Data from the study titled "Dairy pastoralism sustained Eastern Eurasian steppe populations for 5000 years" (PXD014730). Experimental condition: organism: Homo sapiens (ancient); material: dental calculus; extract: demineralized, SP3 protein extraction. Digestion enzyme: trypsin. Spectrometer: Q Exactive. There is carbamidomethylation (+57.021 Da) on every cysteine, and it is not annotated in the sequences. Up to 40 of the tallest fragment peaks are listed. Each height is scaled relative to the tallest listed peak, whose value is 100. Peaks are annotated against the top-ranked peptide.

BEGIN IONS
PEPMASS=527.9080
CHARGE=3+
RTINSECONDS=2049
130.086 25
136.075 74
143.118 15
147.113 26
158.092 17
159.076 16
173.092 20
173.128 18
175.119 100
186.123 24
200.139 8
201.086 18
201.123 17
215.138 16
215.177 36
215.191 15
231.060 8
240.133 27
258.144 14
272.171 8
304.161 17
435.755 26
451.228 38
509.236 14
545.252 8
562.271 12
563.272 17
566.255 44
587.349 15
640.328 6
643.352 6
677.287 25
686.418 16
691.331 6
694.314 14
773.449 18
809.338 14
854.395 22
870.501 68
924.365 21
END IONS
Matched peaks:
  175.119 y1
  304.161 y2
  451.228 y3
  566.255 y4
  694.314 y5
  809.338 y6
  924.365 y7
  258.144 b2
  545.252 b5
  158.092 y1-17
  677.287 y5-17
  240.133 b2-18
  640.328 b6-18
Suggested sequence: EKESAIDDQDFER - 99%
Modified residues: none
Monoisotopic mass: 1580.6954 Da
Measured neutral mass: 1580.702 Da
Order not fixed by the main ion series: E1-K2, E3-A5